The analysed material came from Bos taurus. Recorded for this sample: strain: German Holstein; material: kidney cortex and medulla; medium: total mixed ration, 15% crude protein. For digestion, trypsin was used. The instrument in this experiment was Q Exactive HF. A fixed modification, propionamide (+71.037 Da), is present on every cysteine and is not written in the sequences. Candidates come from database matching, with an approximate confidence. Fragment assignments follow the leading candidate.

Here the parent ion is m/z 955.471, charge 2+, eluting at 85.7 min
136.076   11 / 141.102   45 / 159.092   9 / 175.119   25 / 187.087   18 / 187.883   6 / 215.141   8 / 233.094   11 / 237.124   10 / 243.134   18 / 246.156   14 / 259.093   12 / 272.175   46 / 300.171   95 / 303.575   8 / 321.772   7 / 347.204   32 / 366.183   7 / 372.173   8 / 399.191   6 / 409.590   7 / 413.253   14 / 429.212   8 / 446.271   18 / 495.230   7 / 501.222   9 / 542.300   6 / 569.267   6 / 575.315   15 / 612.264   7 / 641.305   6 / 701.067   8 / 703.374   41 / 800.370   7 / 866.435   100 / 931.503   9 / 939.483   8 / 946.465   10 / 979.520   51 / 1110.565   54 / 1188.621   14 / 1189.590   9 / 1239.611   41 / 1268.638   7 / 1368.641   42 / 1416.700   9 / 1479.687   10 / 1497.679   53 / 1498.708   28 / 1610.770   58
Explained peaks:
  175.119 y1 +R
  246.156 y2 +A
  347.204 y3 +T
  446.271 y4 +V
  575.315 y5 +E
  703.374 y6 +Q
  866.435 y7 +Y
  979.520 y8 +L
  1110.565 y9 +M
  1239.611 y10 +E
  1368.641 y11 +E
  1497.679 y12 +E
  1610.770 y13 +L
  300.171 b2 +LW
  413.253 b3 +L
  542.300 b4 +E
  1479.687 y12-H2O
  272.175 a2
  946.465 parent-H2O²⁺
  215.141 int. LE-CO
  243.134 int. LE
  259.093 int. EE
  372.173 int. LEE
  429.212 int. WLE
  501.222 int. LEEE
  136.076 imm. Y
  159.092 imm. W
Candidate: LWLEEEMLYQEVTAR
How sure: 99%
Elemental formula: C86H132N20O27S
Monoisotopic mass: 1908.9292 Da
Explained intensity: 77%
Bonds covered: 13 of 14
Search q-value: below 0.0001
From protein: Retinol-binding protein 5 (RBP5, P82708)
Species: Bos taurus
Observed mass: 1908.927 Da
Stretches of unproven order: L1-W2